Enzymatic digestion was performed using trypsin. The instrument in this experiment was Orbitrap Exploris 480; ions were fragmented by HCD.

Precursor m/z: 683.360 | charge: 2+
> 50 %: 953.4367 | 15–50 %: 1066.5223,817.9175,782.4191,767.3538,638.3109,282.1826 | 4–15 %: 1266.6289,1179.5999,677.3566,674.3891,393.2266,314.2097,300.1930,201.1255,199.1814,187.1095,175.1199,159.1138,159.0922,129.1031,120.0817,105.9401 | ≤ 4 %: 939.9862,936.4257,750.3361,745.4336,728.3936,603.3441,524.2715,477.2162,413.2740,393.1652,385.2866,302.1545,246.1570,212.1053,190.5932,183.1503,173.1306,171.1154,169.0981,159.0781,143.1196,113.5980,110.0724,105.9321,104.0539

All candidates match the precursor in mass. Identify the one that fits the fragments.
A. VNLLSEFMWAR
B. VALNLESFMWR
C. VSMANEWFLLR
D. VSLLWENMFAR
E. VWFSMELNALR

D
Per candidate, the matched b and y ions number 3 for A, 3 for B, 4 for C, 15 for D and 2 for E.

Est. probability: 99%
Explained peaks:
953.44: y7
767.35: y6
282.18: b3-H2O
1066.52: y8
638.31: y5
1179.60: y9
187.11: b2
159.09: immonium W
300.19: b3
393.23: y3
1266.63: y10
175.12: y1
159.11: a2
120.08: immonium F
201.13: SL internal
314.21: SLL internal
173.13: SL-CO internal
169.10: b2-H2O
750.34: y6-NH3
413.27: b4
524.27: y4
104.05: immonium M
728.39: b6
246.16: y2
477.22: y7^2